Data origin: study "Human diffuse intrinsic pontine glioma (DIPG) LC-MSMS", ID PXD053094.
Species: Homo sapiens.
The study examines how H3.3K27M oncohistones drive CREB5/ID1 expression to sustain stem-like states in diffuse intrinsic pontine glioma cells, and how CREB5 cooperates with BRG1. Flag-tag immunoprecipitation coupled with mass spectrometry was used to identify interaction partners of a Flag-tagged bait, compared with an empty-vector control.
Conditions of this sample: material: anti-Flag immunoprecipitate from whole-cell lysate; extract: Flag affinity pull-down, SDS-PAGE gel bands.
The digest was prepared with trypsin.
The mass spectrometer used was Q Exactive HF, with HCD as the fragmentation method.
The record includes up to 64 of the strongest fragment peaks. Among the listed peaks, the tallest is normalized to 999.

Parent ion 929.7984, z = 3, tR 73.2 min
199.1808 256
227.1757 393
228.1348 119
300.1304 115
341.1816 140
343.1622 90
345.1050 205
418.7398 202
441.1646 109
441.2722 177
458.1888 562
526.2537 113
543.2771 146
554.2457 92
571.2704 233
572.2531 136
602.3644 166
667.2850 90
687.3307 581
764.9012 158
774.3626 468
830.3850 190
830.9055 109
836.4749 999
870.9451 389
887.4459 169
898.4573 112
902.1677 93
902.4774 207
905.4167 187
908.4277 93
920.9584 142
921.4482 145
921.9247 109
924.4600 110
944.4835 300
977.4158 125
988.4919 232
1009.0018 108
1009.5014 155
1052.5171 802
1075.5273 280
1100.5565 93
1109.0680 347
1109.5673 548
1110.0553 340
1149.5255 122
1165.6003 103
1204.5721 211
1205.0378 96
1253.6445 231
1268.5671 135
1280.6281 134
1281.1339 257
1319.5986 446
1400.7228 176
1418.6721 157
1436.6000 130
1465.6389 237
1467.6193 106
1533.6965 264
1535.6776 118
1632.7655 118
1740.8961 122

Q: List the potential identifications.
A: INDDLISEFPDKFGSC(pam)VPHTTRPK, 0.99

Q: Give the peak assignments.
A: y7 836.4749; y18^2+ 1052.5171; b4 458.1888; y19^2+ 13C 1109.5673; internal LI 227.1757; y15^2+ 870.9451; y19^2+ 1109.0680; y16^2+ 944.4835; y22^2+ 13C 1281.1339; internal LI-CO 199.1808; b5 571.2704; y11 1253.6445; internal NDD 345.1050; y7^2+ 418.7398; y12 1400.7228; y5 602.3644; y13^2+ 764.9012; y17^2+ 13C 1009.5014; a5 543.2771; internal PDK 341.1816; y22^2+ 1280.6281; y15 1740.8961; b2 228.1348; b4-NH3 441.1646; b15-H2O^2+ 830.9055; y17^2+ 1009.0018; y20^2+ 1165.6003; y19-NH3^2+ 1100.5565; b5-NH3 554.2457; b3 343.1622